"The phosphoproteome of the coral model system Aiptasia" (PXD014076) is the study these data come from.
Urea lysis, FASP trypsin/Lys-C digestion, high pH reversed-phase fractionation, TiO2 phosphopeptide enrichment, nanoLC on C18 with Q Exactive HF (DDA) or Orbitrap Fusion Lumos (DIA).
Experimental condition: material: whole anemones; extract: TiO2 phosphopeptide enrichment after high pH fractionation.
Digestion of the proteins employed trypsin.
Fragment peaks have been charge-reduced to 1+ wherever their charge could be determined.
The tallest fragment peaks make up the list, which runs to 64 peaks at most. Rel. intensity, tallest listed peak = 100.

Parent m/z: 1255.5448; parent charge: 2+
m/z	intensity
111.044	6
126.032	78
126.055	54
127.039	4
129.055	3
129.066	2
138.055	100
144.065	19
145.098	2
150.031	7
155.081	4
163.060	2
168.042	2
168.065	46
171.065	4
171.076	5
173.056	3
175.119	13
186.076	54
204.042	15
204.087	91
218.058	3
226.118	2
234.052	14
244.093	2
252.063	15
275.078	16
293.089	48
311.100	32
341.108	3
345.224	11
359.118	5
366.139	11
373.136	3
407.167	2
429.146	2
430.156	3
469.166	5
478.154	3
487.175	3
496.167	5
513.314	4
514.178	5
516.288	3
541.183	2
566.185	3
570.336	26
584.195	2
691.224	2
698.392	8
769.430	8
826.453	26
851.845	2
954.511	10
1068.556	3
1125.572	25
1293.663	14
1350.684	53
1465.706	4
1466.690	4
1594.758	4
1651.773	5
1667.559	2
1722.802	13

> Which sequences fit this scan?
N[+0.9840]GAN[+0.9840]GADGEAGEDGPAGNQGAQGPAGLR
Assignment confidence: 95%
Could also be: nothing close

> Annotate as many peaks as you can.
b(2) = 173.056, y(1) = 175.119, internal-GPA = 226.118, b(3) = 244.093, b(4)-H2O = 341.108, y(3) = 345.224, b(4) = 359.118, internal-ADGE = 373.136, b(6)-H2O = 469.166, b(6) = 487.175, y(5) = 513.314, y(6) = 570.336, b(7)-H2O = 584.195, y(7) = 698.392, y(8) = 769.430, y(9) = 826.453, y(10) = 954.511, y(11) = 1068.556, y(12) = 1125.572, y(14) = 1293.663, y(15) = 1350.684, y(16) = 1465.706, y(17) = 1594.758, y(18) = 1651.773, y(19) = 1722.802